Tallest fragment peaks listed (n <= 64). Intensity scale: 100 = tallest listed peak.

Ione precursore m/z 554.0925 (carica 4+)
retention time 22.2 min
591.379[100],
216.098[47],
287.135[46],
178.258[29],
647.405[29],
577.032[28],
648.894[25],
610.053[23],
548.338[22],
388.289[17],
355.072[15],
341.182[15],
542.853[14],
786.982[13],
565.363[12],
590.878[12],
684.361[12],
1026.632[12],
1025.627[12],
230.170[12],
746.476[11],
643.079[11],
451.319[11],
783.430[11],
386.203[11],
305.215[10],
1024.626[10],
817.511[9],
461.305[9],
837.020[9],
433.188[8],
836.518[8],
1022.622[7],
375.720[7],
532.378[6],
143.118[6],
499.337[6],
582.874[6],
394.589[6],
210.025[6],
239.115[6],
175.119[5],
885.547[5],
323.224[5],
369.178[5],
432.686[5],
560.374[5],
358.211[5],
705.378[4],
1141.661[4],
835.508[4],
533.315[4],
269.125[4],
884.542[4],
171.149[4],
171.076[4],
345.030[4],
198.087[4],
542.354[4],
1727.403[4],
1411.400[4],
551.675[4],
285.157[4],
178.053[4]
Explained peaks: 591.379 y5^2, 216.098 b2, 287.135 b3, 647.405 internal VK[+304.2071]D, 577.032 y7^3, 648.894 y6^2, 610.053 y8^3, 548.338 y2-NH3, 542.853 y4^2, 565.363 y2, 746.476 internal VVK[+304.2071]D, 643.079 y9^3, 451.319 y1, 386.203 b4, 305.215 intact tag, 532.378 internal VK[+304.2071], 499.337 y3^2, 394.589 y5^3, 369.178 b4-NH3, 358.211 a4, 269.125 b3-H2O, 198.087 b2-H2O, 285.157 internal NAV
Peptide call: TNAVVK[+304.2071]DPSK[+304.2071]NK[+304.2071]
Estimated confidence: confident, 99%
Modifications: a TMTpro tag on K6, a TMTpro tag on K10 and a TMTpro tag on K12
Chemical formula: C79[13C]21H172N20[15N]6O28
Monoisotopic mass: 2212.3361 Da
Precursor mass error: +2.2 ppm
Matched intensity: 57%
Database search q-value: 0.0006
Organism: Mus musculus
Neutral mass: 2212.341 Da

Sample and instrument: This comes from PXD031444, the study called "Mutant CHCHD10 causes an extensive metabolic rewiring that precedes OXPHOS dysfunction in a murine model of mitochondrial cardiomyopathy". The sample derives from Mus musculus. Sample conditions: material: heart. Peptides were produced with trypsin as the protease. Note that the data were acquired on Orbitrap Fusion Lumos with HCD fragmentation.